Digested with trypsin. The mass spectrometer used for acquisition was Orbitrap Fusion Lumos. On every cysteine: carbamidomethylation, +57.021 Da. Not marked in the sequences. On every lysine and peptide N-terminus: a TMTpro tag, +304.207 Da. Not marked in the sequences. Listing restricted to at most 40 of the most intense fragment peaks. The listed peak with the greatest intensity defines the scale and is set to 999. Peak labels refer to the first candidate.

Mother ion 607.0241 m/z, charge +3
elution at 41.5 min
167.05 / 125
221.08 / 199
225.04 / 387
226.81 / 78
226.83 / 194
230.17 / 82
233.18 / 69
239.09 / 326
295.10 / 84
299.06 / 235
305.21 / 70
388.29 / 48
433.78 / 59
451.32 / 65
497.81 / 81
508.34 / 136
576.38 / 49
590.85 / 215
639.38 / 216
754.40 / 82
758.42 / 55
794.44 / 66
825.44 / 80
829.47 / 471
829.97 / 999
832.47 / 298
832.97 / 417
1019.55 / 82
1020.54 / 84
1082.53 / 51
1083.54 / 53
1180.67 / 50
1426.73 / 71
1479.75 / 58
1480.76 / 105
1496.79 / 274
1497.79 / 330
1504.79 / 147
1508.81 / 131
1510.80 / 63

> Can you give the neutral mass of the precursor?
Evaluating 3 × (m/z − 1.00728) gives 1818.050 Da.

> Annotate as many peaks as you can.
305.21 -> cleaved tag; 433.78 -> b2²⁺; 451.32 -> y1; 497.81 -> b3²⁺; 508.34 -> y2; 590.85 -> b5²⁺; 639.38 -> y3; 754.40 -> y4; 825.44 -> y5; 1082.53 -> y7; 1083.54 -> y7 13C; 1180.67 -> b5

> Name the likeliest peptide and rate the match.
{"KEQADMGK": "99%"}

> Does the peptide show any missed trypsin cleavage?
The chain stayed uncut after K1, which makes 1.

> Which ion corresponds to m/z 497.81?
m/z 497.81 is identified as b3²⁺, representing the first 3 residues (KEQ), charge 2+.

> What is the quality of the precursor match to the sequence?
Theoretical m/z = 607.0236, thus error = +0.8 ppm.

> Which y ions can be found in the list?
y1, y2, y3, y4, y5 and y7.